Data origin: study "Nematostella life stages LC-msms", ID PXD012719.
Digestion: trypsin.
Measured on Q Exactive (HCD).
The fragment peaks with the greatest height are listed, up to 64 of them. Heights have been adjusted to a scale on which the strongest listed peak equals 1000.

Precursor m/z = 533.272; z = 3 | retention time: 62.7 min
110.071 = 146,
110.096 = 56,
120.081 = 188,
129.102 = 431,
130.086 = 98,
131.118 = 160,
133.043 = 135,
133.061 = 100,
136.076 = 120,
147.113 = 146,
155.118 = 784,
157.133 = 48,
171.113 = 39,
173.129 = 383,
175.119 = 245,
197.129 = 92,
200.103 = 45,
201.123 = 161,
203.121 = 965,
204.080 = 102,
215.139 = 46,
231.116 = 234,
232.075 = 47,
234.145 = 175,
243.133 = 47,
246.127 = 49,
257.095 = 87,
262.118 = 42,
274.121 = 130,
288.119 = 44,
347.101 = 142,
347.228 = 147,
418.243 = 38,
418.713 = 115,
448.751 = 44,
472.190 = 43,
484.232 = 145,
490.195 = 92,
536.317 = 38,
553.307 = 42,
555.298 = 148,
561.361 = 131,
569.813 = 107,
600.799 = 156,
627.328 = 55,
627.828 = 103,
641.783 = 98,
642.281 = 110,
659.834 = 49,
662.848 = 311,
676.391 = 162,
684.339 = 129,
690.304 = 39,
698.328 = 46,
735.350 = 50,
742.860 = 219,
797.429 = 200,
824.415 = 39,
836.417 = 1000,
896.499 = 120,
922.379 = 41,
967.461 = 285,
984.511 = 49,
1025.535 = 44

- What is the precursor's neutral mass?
  First m/z − 1.00728, then × 3: 1596.794 Da.

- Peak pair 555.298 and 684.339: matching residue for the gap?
  Taking the difference yields 129.041, in agreement with glutamate (E), residue mass 129.043.

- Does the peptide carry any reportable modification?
  Yes. Modification(s): carbamidomethylation on C2.

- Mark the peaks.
  175.119 = y(1)+ | 418.243 = y(3)+ | 555.298 = y(4)+ | 684.339 = y(5)+ | 797.429 = y(6)+ | 896.499 = y(7)+ | 448.751 = y(7)++ | 1025.535 = y(8)+ | 569.813 = y(9)++ | 627.328 = y(10)++ | 662.848 = y(11)++ | 742.860 = y(12)++ | 274.121 = b(2)+ | 246.127 = a(2)+ | 347.101 = C(+57.02)AD internal | 110.071 = imm H | 133.043 = imm C(cam)

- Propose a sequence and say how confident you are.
  IC(+57.02)ADLEVLEHKDR (prob. 0.99)

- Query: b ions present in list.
  b2.

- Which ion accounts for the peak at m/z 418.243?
  The m/z 418.243 peak is y(3)+, meaning the last 3 residues (KDR), charge 1+.

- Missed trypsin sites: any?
  1, on the C-terminal side of K11.